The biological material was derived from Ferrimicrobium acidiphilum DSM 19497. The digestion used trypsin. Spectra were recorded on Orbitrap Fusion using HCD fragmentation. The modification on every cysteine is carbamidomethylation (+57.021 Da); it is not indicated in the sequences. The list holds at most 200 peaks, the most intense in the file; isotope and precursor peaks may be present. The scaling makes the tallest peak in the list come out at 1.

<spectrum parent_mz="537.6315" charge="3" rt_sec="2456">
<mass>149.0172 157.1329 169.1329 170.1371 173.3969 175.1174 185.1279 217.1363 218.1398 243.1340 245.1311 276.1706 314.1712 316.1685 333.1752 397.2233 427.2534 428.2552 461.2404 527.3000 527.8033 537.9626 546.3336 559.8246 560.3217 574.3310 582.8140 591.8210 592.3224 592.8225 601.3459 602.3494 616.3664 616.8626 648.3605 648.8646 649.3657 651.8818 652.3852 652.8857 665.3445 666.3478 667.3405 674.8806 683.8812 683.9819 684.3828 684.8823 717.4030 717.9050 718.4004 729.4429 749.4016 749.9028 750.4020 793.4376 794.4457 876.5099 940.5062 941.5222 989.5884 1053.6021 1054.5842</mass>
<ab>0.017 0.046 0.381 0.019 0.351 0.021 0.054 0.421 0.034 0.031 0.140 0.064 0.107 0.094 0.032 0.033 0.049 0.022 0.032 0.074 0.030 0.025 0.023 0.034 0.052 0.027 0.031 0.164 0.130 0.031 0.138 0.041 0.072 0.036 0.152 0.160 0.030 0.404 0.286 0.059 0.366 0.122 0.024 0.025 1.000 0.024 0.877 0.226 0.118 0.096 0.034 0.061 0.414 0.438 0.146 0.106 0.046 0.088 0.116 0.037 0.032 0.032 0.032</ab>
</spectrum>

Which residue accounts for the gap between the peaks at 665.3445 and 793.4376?
A difference of 128.0931 is observed; it matches lysine (K), residue mass 128.0950.

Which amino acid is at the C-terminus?
Residue: arginine (R).

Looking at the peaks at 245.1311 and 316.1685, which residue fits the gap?
Gap 71.0374: alanine (A), residue mass 71.0371.

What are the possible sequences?
1) LMALELFKPFVM(+15.99)R: 99%

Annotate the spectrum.
y1	175.1174
y5	665.3445
y5++	333.1752
y6	793.4376
y6++	397.2233
y7	940.5062
y8++	527.3000
y9++	591.8210
y10++	648.3605
y11++	683.8812
y12++	749.4016
b2	245.1311
b3	316.1685
y5-CH4SO	601.3459
y6-CH4SO	729.4429
y7-CH4SO	876.5099
y8-CH4SO	989.5884
y9-CH4SO++	559.8246
y9-H2O++	582.8140
y10-CH4SO++	616.3664
y11-CH4SO++	651.8818
y11-H2O++	674.8806
y12-CH4SO++	717.4030
a2	217.1363
int(AL-CO)	157.1329
int(AL)	185.1279
int(LE)	243.1340
int(FK)	276.1706
int(ALE)	314.1712
int(ALEL)	427.2534
a2 isotope	218.1398
int(ALEL) isotope	428.2552
y8++ isotope	527.8033
y9++ isotope	592.3224
y9++ 2nd isotope	592.8225
y5-CH4SO isotope	602.3494
y10-CH4SO++ isotope	616.8626
y10++ isotope	648.8646
y10++ 2nd isotope	649.3657
y11-CH4SO++ isotope	652.3852
y11-CH4SO++ 2nd isotope	652.8857
y5 isotope	666.3478
y11++ isotope	684.3828
y11++ 2nd isotope	684.8823
y12-CH4SO++ isotope	717.9050
y12-CH4SO++ 2nd isotope	718.4004
y12++ isotope	749.9028
y12++ 2nd isotope	750.4020
y6 isotope	794.4457

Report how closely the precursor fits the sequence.
m/z (calc) = 537.6314; error = +0.2 ppm.

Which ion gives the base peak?
Ion y11++ is the peak at m/z 683.8812: the last 11 residues (ALELFKPFVMR), charge 2+.

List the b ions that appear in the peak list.
b2 and b3.